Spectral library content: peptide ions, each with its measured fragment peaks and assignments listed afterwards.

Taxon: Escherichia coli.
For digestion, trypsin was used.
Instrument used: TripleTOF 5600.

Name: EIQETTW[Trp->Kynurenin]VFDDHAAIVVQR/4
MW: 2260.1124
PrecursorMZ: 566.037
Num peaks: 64
86.0960 9 Imm-L/I
146.0628 15
174.0551 18
185.0951 7
191.0820 13
197.1291 27
215.1396 13 a2
225.1275 18 b2-H2O
241.0863 10
258.1130 12
262.1452 7
286.1495 10 y2-NH3
292.1306 11 internal TW[Trp->Kynurenin]
303.1799 8 y2
324.1309 7 internal DHA
341.1477 7
342.1298 11
353.1844 43 b3-H2O
368.1228 8 internal DDH
371.1911 15 b3
393.1771 7 internal TTW[Trp->Kynurenin]
402.2440 24 y3
442.2074 7
477.2262 8
487.1882 11
500.2429 9 b4
501.3122 24 y4
515.1915 9 internal FDDH
583.2745 13 b5-H2O
586.2424 18
601.2839 11 b5
614.2628 7
614.4019 21 y5
622.2806 8
632.2719 9
636.3141 11
657.2666 11
666.3055 10
666.3363 7
668.0157 7
684.3179 10 b6-H2O
685.3281 18
685.4133 21
685.4434 40 y6
685.8717 21
702.3422 10 b6
725.3713 7
756.3528 10
756.4766 39 y7
780.9127 7
838.3810 7
870.4042 8
875.3808 7 b7-NH3
892.4070 15 b7
893.5341 23 y8
1008.5694 8 y9
1008.5862 8
1123.6025 29 y10
1123.6091 11
1270.6483 9 y11
1270.6641 100
1369.7426 62 y12
1559.8168 19 y13
1660.8633 9 y14
Reliability: 85%